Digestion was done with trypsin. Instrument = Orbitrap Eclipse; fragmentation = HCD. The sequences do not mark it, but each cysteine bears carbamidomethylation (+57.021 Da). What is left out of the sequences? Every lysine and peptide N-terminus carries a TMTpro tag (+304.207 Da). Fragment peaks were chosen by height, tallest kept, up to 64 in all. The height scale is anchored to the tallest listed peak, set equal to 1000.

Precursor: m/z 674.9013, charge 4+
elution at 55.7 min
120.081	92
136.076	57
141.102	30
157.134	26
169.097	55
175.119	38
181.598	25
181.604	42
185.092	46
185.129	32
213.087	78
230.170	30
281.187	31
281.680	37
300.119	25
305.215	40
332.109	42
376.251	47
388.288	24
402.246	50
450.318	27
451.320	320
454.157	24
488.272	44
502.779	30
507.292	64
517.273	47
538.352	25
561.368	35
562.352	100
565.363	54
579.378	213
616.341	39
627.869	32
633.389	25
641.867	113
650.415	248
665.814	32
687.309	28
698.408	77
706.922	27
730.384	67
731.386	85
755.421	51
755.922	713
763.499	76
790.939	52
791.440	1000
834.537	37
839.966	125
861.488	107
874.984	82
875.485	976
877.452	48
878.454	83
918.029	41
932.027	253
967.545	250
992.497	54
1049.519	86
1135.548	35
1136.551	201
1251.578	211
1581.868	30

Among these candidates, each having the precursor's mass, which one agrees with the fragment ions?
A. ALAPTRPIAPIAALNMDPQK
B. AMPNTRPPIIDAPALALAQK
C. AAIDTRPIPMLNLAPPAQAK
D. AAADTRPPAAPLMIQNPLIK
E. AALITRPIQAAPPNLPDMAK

(B)
Counting the matched b and y ions gives 3 for A, 17 for B, 3 for C, 3 for D and 2 for E.

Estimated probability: 0.99
Ion assignments:
- 451.320: y1
- 579.378: y2
- 650.415: y3
- 763.499: y4
- 834.537: y5
- 376.251: b1
- 507.292: b2
- 488.272: b6 2+
- 641.867: b9 2+
- 698.408: b10 2+
- 755.922: b11 2+
- 1581.868: b12
- 791.440: b12 2+
- 839.966: b13 2+
- 875.485: b14 2+
- 932.027: b15 2+
- 967.545: b16 2+
- 561.368: y2-H2O
- 562.352: y2-NH3
- 281.680: y2-NH3 2+
- 633.389: y3-NH3
- 141.102: int(AP-CO)
- 157.134: int(AL-CO)
- 169.097: int(AP)
- 185.129: int(AL)
- 305.215: tag ion